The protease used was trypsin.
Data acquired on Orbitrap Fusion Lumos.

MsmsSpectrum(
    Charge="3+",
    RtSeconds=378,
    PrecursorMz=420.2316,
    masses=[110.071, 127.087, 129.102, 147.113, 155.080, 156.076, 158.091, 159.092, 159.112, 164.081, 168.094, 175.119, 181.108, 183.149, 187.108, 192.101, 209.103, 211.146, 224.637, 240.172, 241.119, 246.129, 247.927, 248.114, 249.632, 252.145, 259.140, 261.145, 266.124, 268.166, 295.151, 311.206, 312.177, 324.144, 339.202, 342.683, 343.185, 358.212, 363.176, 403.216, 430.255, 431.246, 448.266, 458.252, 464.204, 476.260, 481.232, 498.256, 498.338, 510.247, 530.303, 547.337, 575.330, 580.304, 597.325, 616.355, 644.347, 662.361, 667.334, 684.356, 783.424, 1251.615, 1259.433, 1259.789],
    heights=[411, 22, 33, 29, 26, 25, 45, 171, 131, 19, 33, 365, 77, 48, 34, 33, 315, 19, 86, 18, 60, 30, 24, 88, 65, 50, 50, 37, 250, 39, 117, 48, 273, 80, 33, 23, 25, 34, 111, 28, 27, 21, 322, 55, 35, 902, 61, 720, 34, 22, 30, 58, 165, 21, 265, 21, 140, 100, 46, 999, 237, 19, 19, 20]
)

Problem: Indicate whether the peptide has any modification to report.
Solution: None.

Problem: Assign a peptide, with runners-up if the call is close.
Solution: HAGPIVSVWHR
Posterior probability: 99%

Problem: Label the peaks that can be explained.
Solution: {"y1": 175.119, "y2": 312.177, "y3": 498.256, "y3^2": 249.632, "y4": 597.325, "y5": 684.356, "y5^2": 342.683, "y6": 783.424, "b2": 209.103, "b3": 266.124, "b4": 363.176, "b5": 476.260, "b6": 575.330, "b7": 662.361, "y1-17": 158.091, "y2-17": 295.151, "y3-17": 481.232, "y3-17^2": 241.119, "y5-17": 667.334, "b3-18": 248.114, "b5-18": 458.252, "b7-18": 644.347, "a2": 181.108, "a5": 448.266, "a6": 547.337, "int(GP-28)": 127.087, "int(GP)": 155.080, "int(VS-28)": 159.112, "int(PI-28)": 183.149, "int(VS)": 187.108, "int(PI)": 211.146, "int(GPI)": 268.166, "int(WH)": 324.144, "int(AGPI)": 339.202, "int(SVWH)": 510.247, "imm(H)": 110.071, "imm(W)": 159.092}

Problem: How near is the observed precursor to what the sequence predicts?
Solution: Error -0.1 ppm vs. calculated m/z 420.2316.

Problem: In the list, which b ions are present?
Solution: b2, b3, b4, b5, b6 and b7.

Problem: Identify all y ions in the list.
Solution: y1, y2, y3, y4, y5 and y6.